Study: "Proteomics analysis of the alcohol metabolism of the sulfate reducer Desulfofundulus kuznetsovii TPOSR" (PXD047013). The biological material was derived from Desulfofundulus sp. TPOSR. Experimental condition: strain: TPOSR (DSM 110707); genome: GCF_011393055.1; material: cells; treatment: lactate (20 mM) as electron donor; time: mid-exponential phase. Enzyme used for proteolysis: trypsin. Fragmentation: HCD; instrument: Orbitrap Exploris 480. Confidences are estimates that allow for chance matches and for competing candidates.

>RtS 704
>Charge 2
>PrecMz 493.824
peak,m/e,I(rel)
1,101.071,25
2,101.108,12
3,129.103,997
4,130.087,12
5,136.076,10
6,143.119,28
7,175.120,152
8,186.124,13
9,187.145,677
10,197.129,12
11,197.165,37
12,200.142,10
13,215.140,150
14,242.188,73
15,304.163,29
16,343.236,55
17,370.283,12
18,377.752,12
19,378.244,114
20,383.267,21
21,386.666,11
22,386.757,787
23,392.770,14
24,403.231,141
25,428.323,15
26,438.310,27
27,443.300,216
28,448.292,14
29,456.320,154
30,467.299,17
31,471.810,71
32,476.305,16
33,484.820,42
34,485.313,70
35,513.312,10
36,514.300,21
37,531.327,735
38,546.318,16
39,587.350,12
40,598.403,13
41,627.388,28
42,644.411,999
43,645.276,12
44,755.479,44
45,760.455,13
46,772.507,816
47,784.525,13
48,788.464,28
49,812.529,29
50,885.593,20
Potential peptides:
1) TLKIKVER | 0.99
Modifications: none; Chemical formula: C44H83N13O12; Calculated mass: 985.6284 Da; Share of listed intensity explained: 80%; From protein: Dissimilatory sulfite reductase beta subunit (SAMN02745219_00873, A0A1M6DA33); Measured neutral mass: 985.633 Da; Order taken from the database: none
Identified fragments: y1 175.120, y2 304.163, y3 403.231, y4 531.327, y5 644.411, y6 772.507, y6 2+ 386.757, y7 885.593, y7 2+ 443.300, b2 215.140, b3 343.236, b4 456.320, b7 812.529, y4-H2O 513.312, y4-NH3 514.300, y5-NH3 627.388, y6-NH3 755.479, y6-H2O 2+ 377.752, y6-NH3 2+ 378.244, b2-H2O 197.129, b4-H2O 438.310, a2 187.145, a4 428.323, p-H2O 2+ 484.820, p-NH3 2+ 485.313, int. LK 242.188, int. KIK 370.283, Imm-K 101.108